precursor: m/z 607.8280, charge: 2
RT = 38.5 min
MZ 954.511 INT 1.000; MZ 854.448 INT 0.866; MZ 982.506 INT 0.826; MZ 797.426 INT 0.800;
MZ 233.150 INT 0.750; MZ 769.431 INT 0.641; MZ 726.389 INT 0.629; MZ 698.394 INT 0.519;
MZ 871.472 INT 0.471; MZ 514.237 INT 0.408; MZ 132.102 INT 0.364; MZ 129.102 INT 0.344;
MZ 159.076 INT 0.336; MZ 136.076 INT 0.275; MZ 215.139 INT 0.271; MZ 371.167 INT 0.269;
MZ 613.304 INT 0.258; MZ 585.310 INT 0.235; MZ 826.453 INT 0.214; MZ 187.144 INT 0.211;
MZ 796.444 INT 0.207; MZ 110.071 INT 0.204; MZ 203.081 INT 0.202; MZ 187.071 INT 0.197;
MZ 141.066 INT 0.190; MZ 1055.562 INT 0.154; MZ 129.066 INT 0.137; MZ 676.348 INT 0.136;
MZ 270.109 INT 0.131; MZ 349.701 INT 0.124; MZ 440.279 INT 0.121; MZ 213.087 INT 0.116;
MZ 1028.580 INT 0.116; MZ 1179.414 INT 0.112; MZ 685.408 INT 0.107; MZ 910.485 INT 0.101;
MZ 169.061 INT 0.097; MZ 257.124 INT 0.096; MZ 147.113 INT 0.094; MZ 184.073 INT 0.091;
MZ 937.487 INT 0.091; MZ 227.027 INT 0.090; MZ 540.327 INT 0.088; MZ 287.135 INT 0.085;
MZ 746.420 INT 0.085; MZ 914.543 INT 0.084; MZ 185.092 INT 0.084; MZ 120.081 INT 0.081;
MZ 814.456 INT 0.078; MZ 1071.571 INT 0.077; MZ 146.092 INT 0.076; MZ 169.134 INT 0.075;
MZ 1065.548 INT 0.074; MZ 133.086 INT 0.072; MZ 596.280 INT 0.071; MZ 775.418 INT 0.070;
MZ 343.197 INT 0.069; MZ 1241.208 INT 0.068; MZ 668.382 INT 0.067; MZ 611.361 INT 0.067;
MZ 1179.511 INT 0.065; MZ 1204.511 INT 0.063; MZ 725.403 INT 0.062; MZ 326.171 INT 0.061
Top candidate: GENGRVLAGQTL
Posterior probability: 99%
Chemical formula: C50H87N17O18; Theoretical neutral mass: 1213.6415 Da; Precursor error: -0.0 ppm; Matched intensity: 64%; Backbone bonds with an ion: 9 of 11; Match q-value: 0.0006; Source protein: RNA-binding protein Raly (RALY, Q9UKM9); Position in protein: 74-85
Identified fragments:
  129.066 int. AG
  132.102 y1+
  159.076 a2+
  169.061 b2-H2O+
  187.071 b2+
  215.139 y2-H2O+
  233.150 y2+
  257.124 int. AGQ
  287.135 int. GQT
  343.197 y3-H2O+
  514.237 b5+
  585.310 a6+
  596.280 b6-NH3+
  613.304 b6+
  698.394 a7+
  726.389 b7+
  769.431 a8+
  797.426 b8+
  826.453 a9+
  854.448 b9+
  914.543 y9+
  954.511 a10+
  982.506 b10+
  1028.580 y10+
  1065.548 b11-H2O+

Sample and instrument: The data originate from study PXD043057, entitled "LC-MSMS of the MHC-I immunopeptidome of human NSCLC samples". Sample from Homo sapiens. The sample: material: lung tumor tissue; clinical group: non-small cell lung carcinoma; extract: MHC class I immunoprecipitation (W6/32), eluted peptides. Was there a digestion step? No, the peptides were measured without protease treatment. The peptides were measured on orbitrap.